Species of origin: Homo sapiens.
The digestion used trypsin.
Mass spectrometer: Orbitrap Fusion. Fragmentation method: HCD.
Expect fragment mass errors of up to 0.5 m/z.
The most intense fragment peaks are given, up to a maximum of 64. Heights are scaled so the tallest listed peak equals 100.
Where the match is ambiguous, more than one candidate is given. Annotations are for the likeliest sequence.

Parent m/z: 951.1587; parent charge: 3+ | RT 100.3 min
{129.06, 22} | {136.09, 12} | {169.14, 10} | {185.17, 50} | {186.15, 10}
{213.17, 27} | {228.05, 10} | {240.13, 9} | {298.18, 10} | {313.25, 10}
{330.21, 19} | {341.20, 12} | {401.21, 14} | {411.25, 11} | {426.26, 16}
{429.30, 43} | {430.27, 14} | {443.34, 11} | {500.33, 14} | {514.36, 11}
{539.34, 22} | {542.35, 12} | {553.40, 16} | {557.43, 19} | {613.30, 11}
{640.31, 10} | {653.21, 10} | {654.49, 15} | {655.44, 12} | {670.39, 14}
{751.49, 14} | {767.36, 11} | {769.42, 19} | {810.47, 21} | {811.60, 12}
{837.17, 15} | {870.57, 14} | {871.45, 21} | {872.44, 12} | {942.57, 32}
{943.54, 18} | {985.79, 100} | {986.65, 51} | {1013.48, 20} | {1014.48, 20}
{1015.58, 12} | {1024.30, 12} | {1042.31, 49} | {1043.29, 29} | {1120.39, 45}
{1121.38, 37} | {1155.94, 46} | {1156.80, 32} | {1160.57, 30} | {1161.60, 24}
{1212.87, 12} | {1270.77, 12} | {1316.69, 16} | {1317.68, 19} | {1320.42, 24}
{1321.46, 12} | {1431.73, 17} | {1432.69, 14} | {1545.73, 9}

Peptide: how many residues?
Length: 28 residues.

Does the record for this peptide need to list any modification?
No reportable modification.

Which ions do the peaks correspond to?
553.40 y(5), 640.31 y(6) +S, 871.45 y(8) +CQ, 942.57 y(9) +A, 1013.48 y(10) +A, 1160.57 y(11) +F, 1316.69 y(13) +GV, 1431.73 y(14) +D, 837.17 y(16)(2+) +KI, 985.79 y(19)(2+) +PAE, 1042.31 y(20)(2+) +I, 1120.39 y(22)(2+) +GV, 1155.94 y(23)(2+) +A, 1320.42 y(26)(2+) +TDI, 213.17 b(2) +VI, 429.30 b(4) +TD, 542.35 b(5) +I, 613.30 b(6) +A, 670.39 b(7) +G, 769.42 b(8) +V, 654.49 b(13)(2+), 129.06 y(1)-H2O, 411.25 b(4)-H2O, 751.49 b(8)-H2O, 185.17 a(2), 514.36 a(5), 430.27 b(4) M+1, 872.44 y(8) M+1, 943.54 y(9) M+1, 1161.60 y(11) M+1, 1432.69 y(14) M+1

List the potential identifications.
{"VITDIAGVIPAEKIDGVFAACQSGSFDK": 0.99}

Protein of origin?
Replication factor C subunit 4 (RFC4, P35249), residues 261 to 288.